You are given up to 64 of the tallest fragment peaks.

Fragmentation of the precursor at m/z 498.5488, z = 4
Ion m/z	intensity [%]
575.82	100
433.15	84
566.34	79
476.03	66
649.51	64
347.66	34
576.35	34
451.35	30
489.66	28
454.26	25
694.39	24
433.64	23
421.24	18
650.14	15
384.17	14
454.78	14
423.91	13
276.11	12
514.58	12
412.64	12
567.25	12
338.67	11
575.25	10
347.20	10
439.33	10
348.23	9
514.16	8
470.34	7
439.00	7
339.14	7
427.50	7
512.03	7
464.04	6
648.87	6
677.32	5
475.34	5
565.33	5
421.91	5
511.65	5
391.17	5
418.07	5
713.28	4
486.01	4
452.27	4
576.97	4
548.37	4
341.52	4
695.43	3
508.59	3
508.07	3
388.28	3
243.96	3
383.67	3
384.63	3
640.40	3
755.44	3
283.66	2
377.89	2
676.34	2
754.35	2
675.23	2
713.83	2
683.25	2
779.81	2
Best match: (+304.21)-GIK(+304.21)DQFQDK(+304.21)
Probability: 99%
Molecular formula: C71[13C]21H150N16[15N]6O25
Calculated monoisotopic mass: 1990.1669 Da
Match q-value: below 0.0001
From protein: CsbD-like domain-containing protein (KY5_3369, A0A291QA62)
Protein's organism: Streptomyces formicae
Residues whose order the peaks leave open: G1-I2, D4-Q5
Peak annotations: 451.35 [y1 +K(+304.21)]; 566.34 [y2 +D]; 694.39 [y3 +Q]; 347.66 [y3(2+)]; 421.24 [y4(2+) +F]; 475.34 [b2 +(+304.21)-GI]; 454.26 [b3(2+) +K(+304.21)]; 575.82 [b5(2+) +DQ]; 649.51 [b6(2+) +F]; 548.37 [y2-18]; 452.27 [y1 isotope]; 567.25 [y2 isotope]; 695.43 [y3 isotope]

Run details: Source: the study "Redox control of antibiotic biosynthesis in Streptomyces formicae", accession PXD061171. Species sampled: Streptomyces formicae. The sample: material: whole-cell biomass; medium: SFM agar; time: 5 days growth. Proteolysis was carried out with trypsin. Data were collected with CID fragmentation on Orbitrap Eclipse. The fragment scans are low resolution (about ±0.5 m/z).